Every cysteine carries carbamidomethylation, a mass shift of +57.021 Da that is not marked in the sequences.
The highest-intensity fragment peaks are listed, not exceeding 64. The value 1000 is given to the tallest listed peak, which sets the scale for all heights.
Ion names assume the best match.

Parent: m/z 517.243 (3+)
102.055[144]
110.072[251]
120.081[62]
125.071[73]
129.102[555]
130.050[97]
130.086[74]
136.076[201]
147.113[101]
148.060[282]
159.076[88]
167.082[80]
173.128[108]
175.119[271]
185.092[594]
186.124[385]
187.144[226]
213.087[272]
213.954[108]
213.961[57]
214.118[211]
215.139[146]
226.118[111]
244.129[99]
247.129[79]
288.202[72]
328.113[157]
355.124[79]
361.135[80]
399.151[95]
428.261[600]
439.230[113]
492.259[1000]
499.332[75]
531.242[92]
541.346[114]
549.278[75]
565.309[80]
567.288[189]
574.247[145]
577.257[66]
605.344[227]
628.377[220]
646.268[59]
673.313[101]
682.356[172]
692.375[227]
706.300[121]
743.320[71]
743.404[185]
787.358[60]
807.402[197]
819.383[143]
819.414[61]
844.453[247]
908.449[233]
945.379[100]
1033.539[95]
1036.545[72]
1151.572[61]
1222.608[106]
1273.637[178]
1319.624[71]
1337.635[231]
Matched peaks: y(1) 175.119 | a(2) 185.092 | b(2) 213.087 | y(2) 288.202 | b(3) 328.113 | b(4) 399.151 | y(4)-CH4SO 428.261 | y(4) 492.259 | y(5)-CH4SO 541.346 | y(10)-H2O(2+) 567.288 | y(5) 605.344 | y(6)-CH4SO 628.377 | y(6) 692.375 | b(7) 743.320 | y(7)-CH4SO 743.404 | y(7) 807.402 | y(8)-CH4SO 844.453 | y(8) 908.449 | b(9) 945.379 | y(9) 1036.545 | y(10) 1151.572 | y(11) 1222.608 | y(12)-CH4SO 1273.637 | y(12)-H2O 1319.624 | y(12) 1337.635
Best candidate: DPDADKTDSIGM(+15.99)LR (confidence 99%)
Molecular formula: C62H104N18O26S | Explained intensity: 53% | Neutral mass: 1548.707 Da | Stretches of unproven order: D1-P2, G11-M12

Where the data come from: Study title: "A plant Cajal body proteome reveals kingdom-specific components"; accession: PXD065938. The sample originates from Nicotiana benthamiana. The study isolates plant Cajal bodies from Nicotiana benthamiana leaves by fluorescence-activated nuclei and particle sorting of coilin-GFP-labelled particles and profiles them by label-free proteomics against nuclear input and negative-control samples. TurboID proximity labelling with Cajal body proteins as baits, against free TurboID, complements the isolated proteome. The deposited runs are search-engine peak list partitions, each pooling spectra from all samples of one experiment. Conditions of this sample: material: leaf; extract: streptavidin-enriched biotinylated proteins; treatment: biotin labelling; method: Q Exactive HF, top7; pooled peak list. Cleavage enzyme: trypsin. Multiply charged fragments may be listed at their singly charged m/z, since the data were charge-deconvoluted.